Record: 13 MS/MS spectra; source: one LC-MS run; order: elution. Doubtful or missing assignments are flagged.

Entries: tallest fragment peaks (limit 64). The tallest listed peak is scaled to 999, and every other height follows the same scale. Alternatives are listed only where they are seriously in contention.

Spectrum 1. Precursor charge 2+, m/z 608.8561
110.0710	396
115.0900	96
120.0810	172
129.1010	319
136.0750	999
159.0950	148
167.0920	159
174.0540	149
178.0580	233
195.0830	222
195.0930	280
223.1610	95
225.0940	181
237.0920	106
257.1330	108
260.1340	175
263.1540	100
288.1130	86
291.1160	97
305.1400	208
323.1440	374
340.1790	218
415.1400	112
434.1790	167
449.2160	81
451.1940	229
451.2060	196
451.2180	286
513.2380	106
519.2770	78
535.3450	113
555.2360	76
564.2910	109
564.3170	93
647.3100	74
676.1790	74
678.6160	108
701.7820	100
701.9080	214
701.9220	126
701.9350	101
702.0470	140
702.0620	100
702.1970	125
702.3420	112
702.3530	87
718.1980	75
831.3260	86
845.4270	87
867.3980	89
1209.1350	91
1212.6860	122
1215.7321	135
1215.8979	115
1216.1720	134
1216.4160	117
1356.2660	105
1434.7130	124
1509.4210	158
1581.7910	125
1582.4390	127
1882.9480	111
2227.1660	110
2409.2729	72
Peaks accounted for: nothing assigned
Sequence: no peptide assigned

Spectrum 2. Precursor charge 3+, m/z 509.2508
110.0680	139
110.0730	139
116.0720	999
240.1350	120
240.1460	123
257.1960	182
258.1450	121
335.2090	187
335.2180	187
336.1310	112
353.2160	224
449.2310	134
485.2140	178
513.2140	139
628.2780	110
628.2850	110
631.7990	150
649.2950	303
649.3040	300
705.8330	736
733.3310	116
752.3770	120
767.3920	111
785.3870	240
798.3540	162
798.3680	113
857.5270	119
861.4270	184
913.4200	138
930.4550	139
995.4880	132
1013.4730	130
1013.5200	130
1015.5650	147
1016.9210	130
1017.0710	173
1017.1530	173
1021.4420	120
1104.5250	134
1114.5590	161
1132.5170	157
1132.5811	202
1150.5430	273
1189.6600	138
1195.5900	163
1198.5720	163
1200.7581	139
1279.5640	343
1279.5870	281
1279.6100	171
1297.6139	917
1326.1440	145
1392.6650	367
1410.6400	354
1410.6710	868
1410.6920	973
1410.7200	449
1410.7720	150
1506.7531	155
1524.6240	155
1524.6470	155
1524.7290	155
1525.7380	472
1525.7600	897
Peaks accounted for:
ion	m/z
y1 +P	116.0720
y5	628.2780
y8 +GDL	913.4200
b2 +EK	258.1450
b7	785.3870
b9 +LD	1013.4730
b10 +H	1150.5430
b11 +M[Oxidation]	1297.6139
b11++	649.2950
b12 +I	1410.6710
b12++	705.8330
b2-H2O	240.1350
b3-H2O	353.2160
b7-H2O	767.3920
b9-H2O	995.4880
b10-H2O	1132.5170
b11-H2O	1279.5640
b12-H2O	1392.6650
p	1525.7380
int(LDHM[Oxidation])	513.2140
imm H	110.0730
Sequence: EKLQNGDLDHM[Oxidation]IP (confidence 95%)
Monoisotopic mass: 1524.7242 Da
Mass error: +4.1 ppm
Species: Homo sapiens

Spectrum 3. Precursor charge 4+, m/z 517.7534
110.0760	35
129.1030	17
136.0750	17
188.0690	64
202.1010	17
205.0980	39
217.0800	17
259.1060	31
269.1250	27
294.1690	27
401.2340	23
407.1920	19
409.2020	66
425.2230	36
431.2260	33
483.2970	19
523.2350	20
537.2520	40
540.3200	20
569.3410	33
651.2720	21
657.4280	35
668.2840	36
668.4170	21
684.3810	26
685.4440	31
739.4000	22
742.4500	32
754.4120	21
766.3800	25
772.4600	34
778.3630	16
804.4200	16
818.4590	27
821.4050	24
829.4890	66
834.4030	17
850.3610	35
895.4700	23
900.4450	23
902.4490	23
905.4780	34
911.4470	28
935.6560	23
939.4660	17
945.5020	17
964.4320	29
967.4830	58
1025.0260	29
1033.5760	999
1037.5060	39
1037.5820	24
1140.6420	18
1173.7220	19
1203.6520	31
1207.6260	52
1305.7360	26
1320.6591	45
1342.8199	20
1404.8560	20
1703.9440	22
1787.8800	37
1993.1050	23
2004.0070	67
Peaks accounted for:
ion	m/z
y7++	425.2230
y8 +D	964.4320
y13++	766.3800
b2 +RH	294.1690
b3 +D	409.2020
b3++	205.0980
b4 +Q	537.2520
b4++	269.1250
b5 +M	668.2840
b8 +LSV	967.4830
b10+++ +HD	407.1920
b15	1787.8800
y2-CH4SO	217.0800
y8-CH4SO	900.4450
y9-CH4SO	1037.5060
y14-H2O++	821.4050
b5-NH3	651.2720
Sequence: RHDQMLSVHDIRLADM[Oxidation]D (confidence 90%)
Monoisotopic mass: 2066.9626 Da
Mass error: +10.6 ppm
Species: Homo sapiens

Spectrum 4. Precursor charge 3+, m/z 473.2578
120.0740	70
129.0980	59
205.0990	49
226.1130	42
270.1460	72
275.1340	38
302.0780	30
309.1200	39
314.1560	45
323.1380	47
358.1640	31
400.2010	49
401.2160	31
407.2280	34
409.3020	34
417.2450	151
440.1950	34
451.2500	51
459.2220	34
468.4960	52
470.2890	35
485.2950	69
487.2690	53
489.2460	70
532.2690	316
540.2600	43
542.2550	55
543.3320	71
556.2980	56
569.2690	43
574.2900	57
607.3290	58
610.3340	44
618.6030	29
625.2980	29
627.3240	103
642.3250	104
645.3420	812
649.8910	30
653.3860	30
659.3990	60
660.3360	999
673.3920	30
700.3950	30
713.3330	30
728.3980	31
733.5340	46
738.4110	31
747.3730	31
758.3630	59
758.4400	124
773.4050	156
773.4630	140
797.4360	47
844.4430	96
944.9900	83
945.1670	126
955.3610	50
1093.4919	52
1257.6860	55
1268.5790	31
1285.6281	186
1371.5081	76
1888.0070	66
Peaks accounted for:
ion	m/z
y3 +REI	417.2450
y4 +D	532.2690
y5 +Q	660.3360
y6 +I	773.4050
y7 +A	844.4430
b4	487.2690
b5 +S	574.2900
b6 +A	645.3420
b7 +I	758.4400
y5-H2O	642.3250
b5-H2O	556.2980
b6-H2O	627.3240
b6-H2O++	314.1560
Sequence: KMNLSAIQDREI (confidence 98%)
Monoisotopic mass: 1416.7395 Da
Mass error: +8.5 ppm

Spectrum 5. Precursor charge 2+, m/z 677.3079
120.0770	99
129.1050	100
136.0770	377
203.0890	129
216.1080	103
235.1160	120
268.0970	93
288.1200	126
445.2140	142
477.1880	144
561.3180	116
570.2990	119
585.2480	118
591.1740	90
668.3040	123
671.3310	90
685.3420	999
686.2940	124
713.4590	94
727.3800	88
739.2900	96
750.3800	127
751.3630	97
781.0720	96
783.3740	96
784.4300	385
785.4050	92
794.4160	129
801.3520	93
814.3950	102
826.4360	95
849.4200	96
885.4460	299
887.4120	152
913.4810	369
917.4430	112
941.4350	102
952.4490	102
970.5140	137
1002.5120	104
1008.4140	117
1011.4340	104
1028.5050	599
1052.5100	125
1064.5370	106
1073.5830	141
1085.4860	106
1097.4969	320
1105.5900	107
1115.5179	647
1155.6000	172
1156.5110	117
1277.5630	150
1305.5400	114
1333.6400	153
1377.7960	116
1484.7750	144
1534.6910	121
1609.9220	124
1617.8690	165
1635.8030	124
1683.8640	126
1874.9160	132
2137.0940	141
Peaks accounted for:
ion	m/z
y9	1011.4340
b4	570.2990
b5 +D	685.3420
b6 +V	784.4300
b7 +E	913.4810
b8 +D	1028.5050
b9 +S	1115.5179
b9-H2O	1097.4969
p-H2O++	668.3040
imm Y	136.0770
Sequence: RWINDVEDSYG (confidence 95%)
Monoisotopic mass: 1352.5997 Da
Mass error: +1.1 ppm
Species: Homo sapiens

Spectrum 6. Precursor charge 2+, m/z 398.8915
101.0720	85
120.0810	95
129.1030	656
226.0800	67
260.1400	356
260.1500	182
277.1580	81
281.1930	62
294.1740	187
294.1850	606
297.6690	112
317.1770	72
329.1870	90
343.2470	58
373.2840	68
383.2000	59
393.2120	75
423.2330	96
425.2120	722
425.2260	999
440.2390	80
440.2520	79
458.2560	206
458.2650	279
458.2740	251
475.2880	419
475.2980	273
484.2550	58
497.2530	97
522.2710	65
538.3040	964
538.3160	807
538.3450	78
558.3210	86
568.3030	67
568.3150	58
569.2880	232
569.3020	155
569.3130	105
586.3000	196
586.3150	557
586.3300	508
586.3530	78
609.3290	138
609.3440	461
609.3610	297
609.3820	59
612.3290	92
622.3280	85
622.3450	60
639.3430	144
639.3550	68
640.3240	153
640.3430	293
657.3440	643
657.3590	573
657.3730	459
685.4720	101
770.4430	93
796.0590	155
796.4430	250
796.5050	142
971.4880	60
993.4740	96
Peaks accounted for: nothing assigned
Sequence: unknown

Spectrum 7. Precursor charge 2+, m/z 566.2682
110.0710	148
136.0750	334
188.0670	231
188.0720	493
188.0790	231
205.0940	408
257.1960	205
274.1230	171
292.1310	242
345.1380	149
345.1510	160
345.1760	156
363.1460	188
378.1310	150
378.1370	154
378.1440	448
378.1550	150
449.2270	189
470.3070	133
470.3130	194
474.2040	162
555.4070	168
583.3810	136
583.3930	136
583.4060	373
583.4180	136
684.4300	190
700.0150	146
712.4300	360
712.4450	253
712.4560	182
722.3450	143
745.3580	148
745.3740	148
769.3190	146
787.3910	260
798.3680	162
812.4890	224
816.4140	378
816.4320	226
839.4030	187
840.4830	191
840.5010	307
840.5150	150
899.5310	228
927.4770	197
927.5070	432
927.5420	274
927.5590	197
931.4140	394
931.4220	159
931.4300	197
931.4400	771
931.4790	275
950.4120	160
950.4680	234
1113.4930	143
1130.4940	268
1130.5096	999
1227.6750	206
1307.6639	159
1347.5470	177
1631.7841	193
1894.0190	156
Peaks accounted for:
ion	m/z
y2 +YY	345.1380
y5 +MRL	745.3740
y6 +A	816.4140
y7 +D	931.4300
b7	787.3910
b8 +Y	950.4680
imm Y	136.0750
Sequence: AEDAMRLYY (confidence 85%)
Monoisotopic mass: 1130.5066 Da
Mass error: +13.4 ppm
Species: Homo sapiens

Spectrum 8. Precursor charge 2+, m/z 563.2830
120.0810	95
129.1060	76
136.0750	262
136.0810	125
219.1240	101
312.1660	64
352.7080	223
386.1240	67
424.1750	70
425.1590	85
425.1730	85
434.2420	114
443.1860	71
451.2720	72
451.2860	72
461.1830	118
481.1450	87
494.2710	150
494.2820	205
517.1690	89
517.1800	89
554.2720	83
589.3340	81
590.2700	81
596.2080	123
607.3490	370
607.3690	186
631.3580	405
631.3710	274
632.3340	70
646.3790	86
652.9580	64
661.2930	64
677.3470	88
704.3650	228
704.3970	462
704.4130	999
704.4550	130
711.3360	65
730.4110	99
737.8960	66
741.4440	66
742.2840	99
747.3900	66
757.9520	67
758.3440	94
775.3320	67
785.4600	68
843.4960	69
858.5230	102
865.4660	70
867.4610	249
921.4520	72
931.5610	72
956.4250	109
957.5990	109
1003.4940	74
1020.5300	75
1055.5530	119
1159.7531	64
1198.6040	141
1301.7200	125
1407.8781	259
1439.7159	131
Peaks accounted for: nothing assigned
Sequence: no peptide assigned

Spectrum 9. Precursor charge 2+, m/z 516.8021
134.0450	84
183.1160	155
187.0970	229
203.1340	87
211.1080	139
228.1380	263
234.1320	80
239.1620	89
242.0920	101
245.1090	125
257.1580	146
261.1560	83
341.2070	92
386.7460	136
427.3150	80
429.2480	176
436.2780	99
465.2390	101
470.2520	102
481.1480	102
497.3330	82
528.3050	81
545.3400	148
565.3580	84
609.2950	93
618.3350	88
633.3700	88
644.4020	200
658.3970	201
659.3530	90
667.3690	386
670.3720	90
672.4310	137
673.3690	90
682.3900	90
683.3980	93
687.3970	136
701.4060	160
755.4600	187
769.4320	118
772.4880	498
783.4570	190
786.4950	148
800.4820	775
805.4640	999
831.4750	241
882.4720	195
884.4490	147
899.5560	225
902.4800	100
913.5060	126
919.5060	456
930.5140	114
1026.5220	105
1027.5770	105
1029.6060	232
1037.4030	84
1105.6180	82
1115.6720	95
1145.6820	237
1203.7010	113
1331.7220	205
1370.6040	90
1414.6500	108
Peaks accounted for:
ion	m/z
y1 +D	134.0450
y6	658.3970
y7 +F	805.4640
y8 +N	919.5060
b2 +LN	228.1380
b5 +FIR	644.4020
b6 +G	701.4060
b7 +V	800.4820
b8 +V	899.5560
y8-NH3	902.4800
b2-NH3	211.1080
b6-H2O	683.3980
b7-NH3	783.4570
a7	772.4880
Sequence: LNFIRGVVD (confidence 98%)
Monoisotopic mass: 1031.5764 Da
Mass error: +12.8 ppm

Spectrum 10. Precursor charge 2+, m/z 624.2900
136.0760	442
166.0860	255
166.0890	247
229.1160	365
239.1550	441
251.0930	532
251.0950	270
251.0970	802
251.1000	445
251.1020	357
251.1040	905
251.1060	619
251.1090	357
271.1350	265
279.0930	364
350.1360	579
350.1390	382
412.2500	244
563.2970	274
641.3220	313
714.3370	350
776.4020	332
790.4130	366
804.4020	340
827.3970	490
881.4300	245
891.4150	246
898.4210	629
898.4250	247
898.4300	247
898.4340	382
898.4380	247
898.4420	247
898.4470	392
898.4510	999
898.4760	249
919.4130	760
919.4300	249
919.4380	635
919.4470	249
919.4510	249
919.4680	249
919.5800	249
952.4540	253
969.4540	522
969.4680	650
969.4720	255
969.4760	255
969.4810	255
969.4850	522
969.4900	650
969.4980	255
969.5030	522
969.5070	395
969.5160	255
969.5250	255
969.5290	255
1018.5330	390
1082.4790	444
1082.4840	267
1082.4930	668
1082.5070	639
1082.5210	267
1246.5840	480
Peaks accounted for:
ion	m/z
y1 +F	166.0860
y6	827.3970
y7 +A	898.4420
y8 +A	969.4810
b3 +DYA	350.1360
b8	919.4300
b9 +Y	1082.4930
y8-NH3	952.4540
a2	251.1020
imm Y	136.0760
Sequence: DYAAIRDNYF (confidence 98%)
Monoisotopic mass: 1246.5619 Da
Mass error: +2.9 ppm

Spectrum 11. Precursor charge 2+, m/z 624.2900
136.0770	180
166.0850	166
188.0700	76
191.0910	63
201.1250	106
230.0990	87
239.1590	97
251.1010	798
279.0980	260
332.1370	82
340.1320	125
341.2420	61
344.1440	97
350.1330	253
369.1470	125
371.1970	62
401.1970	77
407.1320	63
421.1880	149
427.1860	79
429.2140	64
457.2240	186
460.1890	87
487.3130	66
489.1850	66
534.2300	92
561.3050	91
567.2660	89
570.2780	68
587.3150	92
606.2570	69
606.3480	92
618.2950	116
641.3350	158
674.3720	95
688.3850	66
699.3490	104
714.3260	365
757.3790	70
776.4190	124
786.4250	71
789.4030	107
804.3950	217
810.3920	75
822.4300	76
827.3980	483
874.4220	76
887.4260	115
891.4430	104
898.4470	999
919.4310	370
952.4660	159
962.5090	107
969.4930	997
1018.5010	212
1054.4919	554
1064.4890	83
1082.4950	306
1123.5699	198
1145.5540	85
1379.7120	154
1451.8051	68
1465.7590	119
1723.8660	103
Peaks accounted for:
ion	m/z
y1 +F	166.0850
y5	714.3260
y6 +I	827.3980
y7 +A	898.4470
y8 +A	969.4930
b2 +DY	279.0980
b3 +A	350.1330
b4 +A	421.1880
b8	919.4310
b9 +Y	1082.4950
y6-NH3	810.3920
y8-NH3	952.4660
b3-H2O	332.1370
b9-H2O	1064.4890
a2	251.1010
a8	891.4430
a9	1054.4919
imm Y	136.0770
Sequence: DYAAIRDNYF (confidence 98%)
Monoisotopic mass: 1246.5619 Da
Mass error: +2.9 ppm

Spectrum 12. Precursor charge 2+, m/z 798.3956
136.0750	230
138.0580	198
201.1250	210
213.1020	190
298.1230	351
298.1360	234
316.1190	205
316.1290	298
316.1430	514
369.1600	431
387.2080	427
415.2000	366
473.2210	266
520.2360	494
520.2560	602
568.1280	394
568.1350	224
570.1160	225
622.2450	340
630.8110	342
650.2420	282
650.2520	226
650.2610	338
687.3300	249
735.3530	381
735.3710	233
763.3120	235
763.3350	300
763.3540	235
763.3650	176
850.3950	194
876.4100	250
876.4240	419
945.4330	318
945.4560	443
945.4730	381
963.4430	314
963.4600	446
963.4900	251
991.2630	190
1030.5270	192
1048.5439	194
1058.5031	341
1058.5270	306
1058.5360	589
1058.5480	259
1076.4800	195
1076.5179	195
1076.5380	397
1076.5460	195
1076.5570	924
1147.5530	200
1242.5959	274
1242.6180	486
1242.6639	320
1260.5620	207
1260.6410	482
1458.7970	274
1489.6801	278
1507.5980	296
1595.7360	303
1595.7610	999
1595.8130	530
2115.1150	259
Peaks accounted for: nothing assigned
Sequence: unknown

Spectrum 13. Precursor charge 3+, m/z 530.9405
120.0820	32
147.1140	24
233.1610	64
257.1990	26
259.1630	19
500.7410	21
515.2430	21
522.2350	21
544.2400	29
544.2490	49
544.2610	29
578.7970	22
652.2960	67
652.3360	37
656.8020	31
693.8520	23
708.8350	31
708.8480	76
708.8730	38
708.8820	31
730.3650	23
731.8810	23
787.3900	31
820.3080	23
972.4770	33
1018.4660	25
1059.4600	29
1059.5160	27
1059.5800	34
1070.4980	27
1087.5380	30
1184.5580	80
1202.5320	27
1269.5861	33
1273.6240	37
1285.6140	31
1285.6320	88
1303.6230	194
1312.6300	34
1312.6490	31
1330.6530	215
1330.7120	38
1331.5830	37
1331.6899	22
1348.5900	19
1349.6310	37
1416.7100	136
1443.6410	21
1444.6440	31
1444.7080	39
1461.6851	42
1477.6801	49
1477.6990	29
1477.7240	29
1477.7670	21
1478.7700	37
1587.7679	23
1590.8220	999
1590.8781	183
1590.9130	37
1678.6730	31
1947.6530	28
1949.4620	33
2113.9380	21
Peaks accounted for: nothing assigned
Sequence: no reliable match

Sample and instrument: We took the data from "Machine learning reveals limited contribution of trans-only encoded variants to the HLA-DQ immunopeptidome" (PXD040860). Sample from Homo sapiens. The sample: run type: fraction series; strain: IHW09063; material: HLA-homozygous B lymphoblastoid cells; medium: RPMI with 15% fetal bovine serum and sodium pyruvate; extract: HLA-DQ-bound peptides (SPVL3 antibody affinity eluate); fraction: RP-HPLC fraction 21. The spectra come from peptides that were not subjected to protease digestion. Instrument | TripleTOF 5600.